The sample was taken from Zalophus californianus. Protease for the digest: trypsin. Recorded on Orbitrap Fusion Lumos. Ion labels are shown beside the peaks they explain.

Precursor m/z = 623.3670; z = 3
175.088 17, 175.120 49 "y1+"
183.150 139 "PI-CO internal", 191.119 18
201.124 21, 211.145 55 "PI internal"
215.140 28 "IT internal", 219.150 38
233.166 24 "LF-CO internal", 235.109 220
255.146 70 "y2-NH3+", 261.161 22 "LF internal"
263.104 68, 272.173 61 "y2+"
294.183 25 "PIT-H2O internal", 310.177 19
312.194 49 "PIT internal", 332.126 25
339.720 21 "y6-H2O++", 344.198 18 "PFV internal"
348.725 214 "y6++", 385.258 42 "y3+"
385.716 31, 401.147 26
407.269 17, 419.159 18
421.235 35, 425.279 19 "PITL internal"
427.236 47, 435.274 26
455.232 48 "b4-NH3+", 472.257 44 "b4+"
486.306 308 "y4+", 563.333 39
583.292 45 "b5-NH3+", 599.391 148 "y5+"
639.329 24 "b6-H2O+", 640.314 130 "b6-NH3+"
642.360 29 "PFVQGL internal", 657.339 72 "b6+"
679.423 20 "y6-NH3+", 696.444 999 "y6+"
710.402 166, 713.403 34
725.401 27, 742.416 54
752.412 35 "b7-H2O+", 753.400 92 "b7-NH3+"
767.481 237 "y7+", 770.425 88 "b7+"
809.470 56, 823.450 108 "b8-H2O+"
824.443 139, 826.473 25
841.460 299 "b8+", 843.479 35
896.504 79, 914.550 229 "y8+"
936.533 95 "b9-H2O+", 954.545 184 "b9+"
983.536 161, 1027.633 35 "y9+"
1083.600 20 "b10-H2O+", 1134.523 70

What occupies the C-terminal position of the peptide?
Arginine, R.

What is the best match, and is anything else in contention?
QPFVQGLALFAPITLPR (confidence 99%)

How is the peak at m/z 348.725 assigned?
That peak, m/z 348.725, is y6++: the last 6 residues (PITLPR), charge 2+.

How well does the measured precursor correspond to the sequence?
Error +3.8 ppm vs. calculated m/z 623.3646.

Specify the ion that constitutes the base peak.
m/z 696.444 is labelled y6+, which refers to the last 6 residues (PITLPR), charge 1+.